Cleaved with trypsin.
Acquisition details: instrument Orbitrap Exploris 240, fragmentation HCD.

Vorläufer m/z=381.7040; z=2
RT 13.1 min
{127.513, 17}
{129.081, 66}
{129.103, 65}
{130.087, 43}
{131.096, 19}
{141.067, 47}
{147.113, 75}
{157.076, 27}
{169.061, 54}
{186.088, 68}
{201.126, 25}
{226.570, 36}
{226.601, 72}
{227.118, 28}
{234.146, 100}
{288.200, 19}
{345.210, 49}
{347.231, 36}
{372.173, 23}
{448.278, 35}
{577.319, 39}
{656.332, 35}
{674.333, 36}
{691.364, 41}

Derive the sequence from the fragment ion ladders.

The 2+ precursor ion, m/z 381.7040, has neutral mass 761.393 Da.

Reading from the C-terminal end, the y series starts at water plus a proton (19.018):
y1 147.113: +128.095 = K
y2 234.146: +87.033 = S
y3 347.231: +113.085 = L/I
y4 448.278: +101.047 = T
y5 577.319: +129.041 = E
y6 691.364: +114.045 = N
Interval from the last y ion to the full peptide (MH+): 71.04 = A

Record: peptide ANETISK, matched; mass 761.392 Da, calculated. Caveat: nothing in these steps tells L from I.

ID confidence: 0.99
What each peak is:
* 129.103 = y1-H2O+
* 130.087 = y1-NH3+
* 147.113 = y1+
* 169.061 = b2-NH3+
* 186.088 = b2+
* 201.126 = int. IS
* 234.146 = y2+
* 347.231 = y3+
* 448.278 = y4+
* 577.319 = y5+
* 674.333 = y6-NH3+
* 691.364 = y6+